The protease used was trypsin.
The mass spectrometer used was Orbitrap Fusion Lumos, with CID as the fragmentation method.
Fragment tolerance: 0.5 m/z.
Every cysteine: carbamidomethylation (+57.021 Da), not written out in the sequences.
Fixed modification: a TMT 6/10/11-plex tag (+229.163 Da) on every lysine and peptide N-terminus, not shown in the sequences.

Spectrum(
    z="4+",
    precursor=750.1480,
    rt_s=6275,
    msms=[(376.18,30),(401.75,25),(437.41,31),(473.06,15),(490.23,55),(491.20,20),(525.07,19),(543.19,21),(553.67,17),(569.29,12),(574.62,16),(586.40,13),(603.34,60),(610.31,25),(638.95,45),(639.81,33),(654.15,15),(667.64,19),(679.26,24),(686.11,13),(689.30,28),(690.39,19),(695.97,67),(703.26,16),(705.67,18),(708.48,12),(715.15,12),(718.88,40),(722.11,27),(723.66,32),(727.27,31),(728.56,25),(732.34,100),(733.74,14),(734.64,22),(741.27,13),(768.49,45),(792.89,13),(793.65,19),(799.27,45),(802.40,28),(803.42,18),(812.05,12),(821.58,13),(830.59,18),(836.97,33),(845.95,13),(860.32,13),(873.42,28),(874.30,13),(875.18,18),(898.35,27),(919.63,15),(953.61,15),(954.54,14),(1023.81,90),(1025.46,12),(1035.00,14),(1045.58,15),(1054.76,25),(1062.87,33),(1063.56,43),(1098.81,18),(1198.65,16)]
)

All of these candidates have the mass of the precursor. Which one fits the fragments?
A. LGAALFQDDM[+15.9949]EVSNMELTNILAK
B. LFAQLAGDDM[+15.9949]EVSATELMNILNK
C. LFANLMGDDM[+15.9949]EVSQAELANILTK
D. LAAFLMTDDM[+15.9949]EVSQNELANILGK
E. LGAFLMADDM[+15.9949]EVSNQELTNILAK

B, which is LFAQLAGDDM[+15.9949]EVSATELMNILNK.

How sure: high, 95%
Interpreted peaks:
mz,ion
732.34,y11++
603.34,y3+
490.23,y2+ or b2+
768.49,b12++
718.88,b11++
1062.87,y17++
376.18,y1+
802.40,b5+
689.30,b4+
873.42,b6+
898.35,b15++
803.42,b5+ iso1
830.59,y5+
919.63,y14++
1045.58,b8+
874.30,b6+ iso1
845.95,y13++
812.05,b13++